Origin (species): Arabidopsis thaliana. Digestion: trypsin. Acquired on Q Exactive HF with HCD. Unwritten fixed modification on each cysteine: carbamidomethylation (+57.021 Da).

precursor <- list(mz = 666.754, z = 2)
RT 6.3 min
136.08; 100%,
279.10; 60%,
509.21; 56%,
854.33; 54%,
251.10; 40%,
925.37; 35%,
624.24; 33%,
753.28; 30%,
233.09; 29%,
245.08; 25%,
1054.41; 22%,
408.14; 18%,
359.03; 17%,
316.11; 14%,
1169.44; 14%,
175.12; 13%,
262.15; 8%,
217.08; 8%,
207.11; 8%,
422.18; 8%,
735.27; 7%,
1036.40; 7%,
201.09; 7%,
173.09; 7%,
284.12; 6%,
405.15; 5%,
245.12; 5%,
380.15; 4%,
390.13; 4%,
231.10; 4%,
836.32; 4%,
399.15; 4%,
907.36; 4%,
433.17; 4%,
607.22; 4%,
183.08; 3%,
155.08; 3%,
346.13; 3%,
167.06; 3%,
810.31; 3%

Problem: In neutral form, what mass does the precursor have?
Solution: Applying (m/z − 1.00728) × 2 yields 1331.493 Da.

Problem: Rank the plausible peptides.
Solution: YDEATEDSCSR (secure)

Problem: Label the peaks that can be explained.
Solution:
| m/z | ion |
|---|---|
| 175.12 | y1 +R |
| 262.15 | y2 +S |
| 422.18 | y3 +C |
| 509.21 | y4 +S |
| 624.24 | y5 +D |
| 753.28 | y6 +E |
| 854.33 | y7 +T |
| 925.37 | y8 +A |
| 1054.41 | y9 +E |
| 1169.44 | y10 +D |
| 279.10 | b2 +YD |
| 408.14 | b3 +E |
| 245.12 | y2-NH3 |
| 405.15 | y3-NH3 |
| 607.22 | y5-NH3 |
| 735.27 | y6-H2O |
| 836.32 | y7-H2O |
| 907.36 | y8-H2O |
| 1036.40 | y9-H2O |
| 390.13 | b3-H2O |
| 251.10 | a2 |
| 380.15 | a3 |
| 155.08 | internal AT-H2O |
| 173.09 | internal AT |
| 183.08 | internal EA-H2O |
| 201.09 | internal EA |
| 217.08 | internal DE-CO |
| 231.10 | internal TE |
| 245.08 | internal DE |
| 316.11 | internal DEA |
| 346.13 | internal TED |
| 136.08 | Y immonium |

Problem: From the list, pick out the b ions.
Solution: b2 and b3.

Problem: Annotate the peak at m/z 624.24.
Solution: m/z 624.24 is identified as y5, representing the last 5 residues (DSCSR), charge 1+.